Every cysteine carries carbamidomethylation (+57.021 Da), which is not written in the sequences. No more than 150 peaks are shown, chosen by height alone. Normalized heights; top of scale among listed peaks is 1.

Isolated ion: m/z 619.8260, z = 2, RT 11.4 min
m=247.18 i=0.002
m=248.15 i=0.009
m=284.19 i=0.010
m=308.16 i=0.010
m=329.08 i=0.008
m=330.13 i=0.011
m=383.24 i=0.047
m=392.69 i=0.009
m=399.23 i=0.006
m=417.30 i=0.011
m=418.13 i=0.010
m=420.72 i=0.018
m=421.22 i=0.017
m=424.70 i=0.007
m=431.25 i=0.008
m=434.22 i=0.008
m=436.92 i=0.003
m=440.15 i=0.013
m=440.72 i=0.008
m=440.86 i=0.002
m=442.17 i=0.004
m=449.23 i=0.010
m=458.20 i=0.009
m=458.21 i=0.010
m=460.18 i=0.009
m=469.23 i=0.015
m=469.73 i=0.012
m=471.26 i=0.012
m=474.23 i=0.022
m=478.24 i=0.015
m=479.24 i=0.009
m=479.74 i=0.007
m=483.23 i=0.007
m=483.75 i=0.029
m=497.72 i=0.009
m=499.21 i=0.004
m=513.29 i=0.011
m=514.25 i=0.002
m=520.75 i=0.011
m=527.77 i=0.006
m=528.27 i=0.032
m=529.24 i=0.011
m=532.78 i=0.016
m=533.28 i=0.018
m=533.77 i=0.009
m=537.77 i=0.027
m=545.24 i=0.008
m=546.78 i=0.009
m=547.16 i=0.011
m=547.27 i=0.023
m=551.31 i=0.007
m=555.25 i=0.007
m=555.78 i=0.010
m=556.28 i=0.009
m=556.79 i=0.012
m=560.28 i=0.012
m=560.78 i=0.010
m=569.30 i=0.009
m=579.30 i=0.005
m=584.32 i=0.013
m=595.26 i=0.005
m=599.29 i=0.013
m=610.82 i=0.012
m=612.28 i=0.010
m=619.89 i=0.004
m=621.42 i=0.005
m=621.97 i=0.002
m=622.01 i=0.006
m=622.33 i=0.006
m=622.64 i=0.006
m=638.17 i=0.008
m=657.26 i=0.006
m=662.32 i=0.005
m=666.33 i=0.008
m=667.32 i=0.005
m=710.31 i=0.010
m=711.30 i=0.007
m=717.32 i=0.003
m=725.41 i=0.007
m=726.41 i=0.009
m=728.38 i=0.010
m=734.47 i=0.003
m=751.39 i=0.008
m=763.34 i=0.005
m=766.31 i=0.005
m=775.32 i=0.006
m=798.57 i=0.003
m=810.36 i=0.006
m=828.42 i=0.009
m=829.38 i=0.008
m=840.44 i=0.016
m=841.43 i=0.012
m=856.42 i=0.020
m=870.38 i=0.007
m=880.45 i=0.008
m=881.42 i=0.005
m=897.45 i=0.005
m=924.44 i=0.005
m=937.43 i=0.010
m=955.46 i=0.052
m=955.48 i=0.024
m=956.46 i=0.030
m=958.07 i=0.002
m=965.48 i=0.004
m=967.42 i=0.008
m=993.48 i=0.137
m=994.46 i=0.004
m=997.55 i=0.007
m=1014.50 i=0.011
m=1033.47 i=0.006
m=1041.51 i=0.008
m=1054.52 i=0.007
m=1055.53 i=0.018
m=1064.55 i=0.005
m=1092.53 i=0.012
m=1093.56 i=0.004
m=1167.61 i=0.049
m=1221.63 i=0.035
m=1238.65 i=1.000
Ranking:
* ALVN(+0.98)DRGEHVK | 98%
PTMs: deamidation on N4
Calculated mass: 1237.6415 Da
Precursor mass error: -3.3 ppm
Bonds covered: 9 of 10
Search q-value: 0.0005
Protein's organism: Brucella abortus
Observed mass: 1237.637 Da
Order taken from the database: G7-E8
Explained peaks:
ion	m/z
y3	383.24
y5	569.30
y6	725.41
y7	840.44
y7++	420.72
y8	955.46
y8++	478.24
y9	1054.52
y9++	527.77
y10	1167.61
y10++	584.32
b3	284.19
b4	399.23
b5	514.25
b8	856.42
b9	993.48
b10	1092.53
b10++	546.78
y5-H2O	551.31
y8-H2O	937.43
y8-H2O++	469.23
b10-H2O++	537.77
a8	828.42
a9	965.48
a10	1064.55
precursor-H2O++	610.82
precursor	1238.65
internal VN(+0.98)D	330.13
y7++ isotope	421.22
y8-H2O++ isotope	469.73
y8 isotope	956.46

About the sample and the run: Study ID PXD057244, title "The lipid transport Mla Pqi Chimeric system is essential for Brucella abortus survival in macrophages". Sample from Brucella abortus. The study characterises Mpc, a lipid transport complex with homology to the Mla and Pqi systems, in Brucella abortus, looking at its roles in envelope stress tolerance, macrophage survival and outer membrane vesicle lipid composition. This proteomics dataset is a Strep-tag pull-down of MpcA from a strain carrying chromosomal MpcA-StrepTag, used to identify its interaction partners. Cells lysed with DDM buffer and sonicated; avidin blocking; MpcA-StrepTag affinity purification on MagStrep XT beads; FASP tryptic digestion; LC-MS/MS on a timsTOF Pro. Conditions of this sample: material: cell lysate; extract: Strep-tag affinity pull-down of MpcA (MagStrep XT beads). The proteins underwent trypsin digestion. Instrument = timsTOF Pro.